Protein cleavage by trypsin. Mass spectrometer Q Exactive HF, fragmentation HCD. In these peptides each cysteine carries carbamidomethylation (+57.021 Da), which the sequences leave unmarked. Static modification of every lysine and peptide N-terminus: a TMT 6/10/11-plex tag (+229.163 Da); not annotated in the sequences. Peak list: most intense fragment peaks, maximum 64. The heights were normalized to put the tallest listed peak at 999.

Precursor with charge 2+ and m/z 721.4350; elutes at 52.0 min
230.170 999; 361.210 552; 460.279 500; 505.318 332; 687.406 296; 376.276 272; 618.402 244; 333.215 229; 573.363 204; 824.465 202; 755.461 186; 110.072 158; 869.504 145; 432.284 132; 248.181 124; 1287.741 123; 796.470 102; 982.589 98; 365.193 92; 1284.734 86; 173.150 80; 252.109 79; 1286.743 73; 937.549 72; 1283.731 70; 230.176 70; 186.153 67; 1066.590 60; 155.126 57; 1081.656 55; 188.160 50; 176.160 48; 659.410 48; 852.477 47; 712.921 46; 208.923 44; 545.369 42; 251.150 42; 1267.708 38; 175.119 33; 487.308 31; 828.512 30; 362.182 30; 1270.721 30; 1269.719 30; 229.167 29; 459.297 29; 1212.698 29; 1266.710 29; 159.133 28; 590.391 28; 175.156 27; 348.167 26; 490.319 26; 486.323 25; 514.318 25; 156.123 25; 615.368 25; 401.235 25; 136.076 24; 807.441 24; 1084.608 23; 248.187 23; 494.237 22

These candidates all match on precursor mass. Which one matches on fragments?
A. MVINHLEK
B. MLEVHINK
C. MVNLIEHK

A, that is, MVINHLEK. Count the b and y ions that match: 14 for A, 5 for B and 8 for C.

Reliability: confident
Labelled peaks:
intact tag	230.170
b1	361.210
b2	460.279
y2	505.318
b4	687.406
y1	376.276
y3	618.402
a1	333.215
b3	573.363
b5	824.465
y4	755.461
imm. H	110.072
y5	869.504
a2	432.284
a5	796.470
y6	982.589
internal INH	365.193
internal NH	252.109
b6	937.549
b7	1066.590
y7	1081.656
a4	659.410
y5-NH3	852.477
precursor-NH3++	712.921
a3	545.369
internal HL	251.150
y2-H2O	487.308
b5-NH3	807.441
internal NHLE	494.237